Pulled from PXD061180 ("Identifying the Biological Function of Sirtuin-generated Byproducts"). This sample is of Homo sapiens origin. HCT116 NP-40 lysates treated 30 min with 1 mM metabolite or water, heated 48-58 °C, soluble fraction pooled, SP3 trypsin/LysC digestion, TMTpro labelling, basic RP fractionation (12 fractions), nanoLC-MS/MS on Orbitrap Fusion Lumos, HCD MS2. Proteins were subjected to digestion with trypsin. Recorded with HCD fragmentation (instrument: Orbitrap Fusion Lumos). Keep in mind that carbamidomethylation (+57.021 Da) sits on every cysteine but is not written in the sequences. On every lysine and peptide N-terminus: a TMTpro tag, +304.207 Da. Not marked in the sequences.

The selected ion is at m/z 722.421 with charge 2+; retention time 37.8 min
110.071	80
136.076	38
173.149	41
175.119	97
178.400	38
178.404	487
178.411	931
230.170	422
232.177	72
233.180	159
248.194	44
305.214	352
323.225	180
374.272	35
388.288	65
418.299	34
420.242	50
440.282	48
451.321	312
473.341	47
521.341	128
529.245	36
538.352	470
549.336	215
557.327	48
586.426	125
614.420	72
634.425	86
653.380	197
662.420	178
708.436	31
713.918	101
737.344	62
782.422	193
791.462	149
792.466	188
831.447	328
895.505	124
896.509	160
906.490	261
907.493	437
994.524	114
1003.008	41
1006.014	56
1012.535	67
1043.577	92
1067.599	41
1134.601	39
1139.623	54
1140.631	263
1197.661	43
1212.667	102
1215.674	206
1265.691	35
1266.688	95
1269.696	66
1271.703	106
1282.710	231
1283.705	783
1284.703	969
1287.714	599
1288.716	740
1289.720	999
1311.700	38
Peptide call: PFLEDSK (prob. 0.98)
Monoisotopic mass: 1442.8266 Da
Matched intensity: 21%
Bonds covered: 5 of 6
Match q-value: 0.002
Stretches of unproven order: P1-F2
What each peak is: y2 at 538.352, tag ion at 305.214, y1 at 451.321, b5 at 906.490, b2 at 549.336, y3 at 653.380, y4 at 782.422, b3 at 662.420, b4 at 791.462, a2 at 521.341, y5 at 895.505, a3 at 634.425, a1 at 374.272